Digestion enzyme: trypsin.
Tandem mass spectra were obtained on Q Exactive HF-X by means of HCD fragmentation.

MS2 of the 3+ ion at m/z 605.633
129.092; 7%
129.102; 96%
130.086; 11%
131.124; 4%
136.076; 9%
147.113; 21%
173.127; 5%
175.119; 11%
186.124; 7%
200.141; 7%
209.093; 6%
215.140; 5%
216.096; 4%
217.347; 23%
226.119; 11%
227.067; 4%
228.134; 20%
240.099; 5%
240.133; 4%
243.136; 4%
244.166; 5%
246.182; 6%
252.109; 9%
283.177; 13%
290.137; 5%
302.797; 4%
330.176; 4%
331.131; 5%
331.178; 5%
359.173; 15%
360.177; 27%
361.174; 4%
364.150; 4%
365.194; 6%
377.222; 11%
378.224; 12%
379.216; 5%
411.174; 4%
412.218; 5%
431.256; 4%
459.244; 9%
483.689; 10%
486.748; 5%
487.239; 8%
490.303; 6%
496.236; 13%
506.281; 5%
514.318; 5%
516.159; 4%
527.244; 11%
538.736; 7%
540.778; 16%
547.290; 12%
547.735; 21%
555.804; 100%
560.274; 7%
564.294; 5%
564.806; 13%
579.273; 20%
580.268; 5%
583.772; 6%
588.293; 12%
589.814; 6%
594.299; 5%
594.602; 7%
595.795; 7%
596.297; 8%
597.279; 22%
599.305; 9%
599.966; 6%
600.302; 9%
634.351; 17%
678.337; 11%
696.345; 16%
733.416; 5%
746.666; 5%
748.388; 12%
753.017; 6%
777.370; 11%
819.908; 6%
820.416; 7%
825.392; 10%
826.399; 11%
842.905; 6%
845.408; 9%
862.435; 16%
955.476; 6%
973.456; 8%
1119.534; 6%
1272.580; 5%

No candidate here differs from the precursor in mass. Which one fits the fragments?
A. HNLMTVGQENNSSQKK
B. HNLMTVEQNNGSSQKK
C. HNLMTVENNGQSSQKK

It's B: HNLMTVEQNNGSSQKK. Matched b and y ions by option: 9 for A, 13 for B and 11 for C.

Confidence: 0.99
Annotated peaks:
129.102 y_1-H2O
130.086 y_1-NH3
147.113 y_1
252.109 b_2
290.137 b_5-H2O++
359.173 int NLM
365.194 b_3
486.748 y_9-H2O++
487.239 y_9-NH3++
490.303 y_4
496.236 b_4
560.274 y_10++
579.273 b_5-H2O
597.279 b_5
599.966 precursor-NH3+++
600.302 precursor-NH3+++ iso1
634.351 y_6
678.337 b_6-H2O
696.345 b_6
748.388 y_7
825.392 b_7
845.408 y_8-NH3
862.435 y_8
973.456 y_9-NH3
1119.534 y_10